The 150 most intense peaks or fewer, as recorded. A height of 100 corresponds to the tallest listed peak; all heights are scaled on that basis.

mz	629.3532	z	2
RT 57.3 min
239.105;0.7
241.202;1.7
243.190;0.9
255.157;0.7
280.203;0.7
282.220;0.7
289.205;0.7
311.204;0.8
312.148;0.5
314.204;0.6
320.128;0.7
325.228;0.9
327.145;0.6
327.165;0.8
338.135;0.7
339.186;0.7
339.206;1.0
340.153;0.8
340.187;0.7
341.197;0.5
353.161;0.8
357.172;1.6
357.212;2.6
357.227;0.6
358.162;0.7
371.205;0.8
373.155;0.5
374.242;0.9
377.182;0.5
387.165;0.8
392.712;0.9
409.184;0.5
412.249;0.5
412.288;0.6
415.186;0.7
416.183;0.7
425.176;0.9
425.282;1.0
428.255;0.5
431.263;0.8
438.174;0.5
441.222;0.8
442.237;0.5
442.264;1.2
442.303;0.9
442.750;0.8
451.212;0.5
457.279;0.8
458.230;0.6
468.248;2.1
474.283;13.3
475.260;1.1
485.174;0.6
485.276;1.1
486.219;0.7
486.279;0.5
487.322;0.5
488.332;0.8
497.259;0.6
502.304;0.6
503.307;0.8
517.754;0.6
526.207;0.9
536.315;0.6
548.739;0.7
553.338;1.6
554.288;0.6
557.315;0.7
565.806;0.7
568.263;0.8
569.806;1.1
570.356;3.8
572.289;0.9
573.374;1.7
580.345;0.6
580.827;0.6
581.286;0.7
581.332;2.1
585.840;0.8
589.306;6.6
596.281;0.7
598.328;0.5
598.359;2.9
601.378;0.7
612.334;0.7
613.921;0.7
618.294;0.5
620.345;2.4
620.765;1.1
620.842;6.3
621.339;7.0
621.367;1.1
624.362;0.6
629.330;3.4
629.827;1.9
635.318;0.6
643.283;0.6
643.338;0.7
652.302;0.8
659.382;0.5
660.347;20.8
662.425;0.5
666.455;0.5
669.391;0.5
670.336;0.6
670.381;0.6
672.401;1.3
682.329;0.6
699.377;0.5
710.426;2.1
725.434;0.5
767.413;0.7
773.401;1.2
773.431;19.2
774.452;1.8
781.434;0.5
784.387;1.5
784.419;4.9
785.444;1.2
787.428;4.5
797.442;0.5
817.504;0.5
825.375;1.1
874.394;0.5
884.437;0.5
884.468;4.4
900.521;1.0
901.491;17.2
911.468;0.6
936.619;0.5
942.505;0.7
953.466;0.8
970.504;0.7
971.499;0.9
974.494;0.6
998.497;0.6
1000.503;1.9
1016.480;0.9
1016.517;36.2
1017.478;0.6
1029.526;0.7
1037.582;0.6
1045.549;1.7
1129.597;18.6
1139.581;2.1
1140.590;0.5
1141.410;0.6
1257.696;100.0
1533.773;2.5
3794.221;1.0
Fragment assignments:
ion	m/z
y3 +WIR	474.283
y4 +D	589.306
y5 +A	660.347
y6 +L	773.431
y7 +Q	901.491
y8 +D	1016.517
y9 +L	1129.597
b3 +KLD	357.212
b4 +Q	485.276
b5 +L	598.359
b6 +A	669.391
b7 +D	784.419
b7^2	392.712
b8 +W	970.504
y4-NH3	572.289
y7-NH3	884.468
y7-H2O^2	442.237
y8-H2O	998.497
b3-H2O	339.206
b4-NH3	468.248
b5-H2O	580.345
b5-NH3	581.332
b8-NH3	953.466
a4	457.279
a8	942.505
p-H2O^2	620.345
p-NH3^2	620.842
p	1257.696
b4 isotope	486.279
p-NH3^2 isotope	621.339
Proposed peptide: KLDQLADWIR 99%
Modified residues: none
Formula: C57H92N16O16
Calculated mass: 1256.6877 Da
Precursor error: +3.3 ppm
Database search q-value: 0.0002
Stretches of unproven order: I9-R10

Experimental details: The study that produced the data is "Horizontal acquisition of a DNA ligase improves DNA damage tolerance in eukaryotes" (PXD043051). Organism: Adineta vaga. Sample details: material: whole animal soluble protein extract. Proteolytic enzyme: trypsin. Acquisition was done on timsTOF Pro.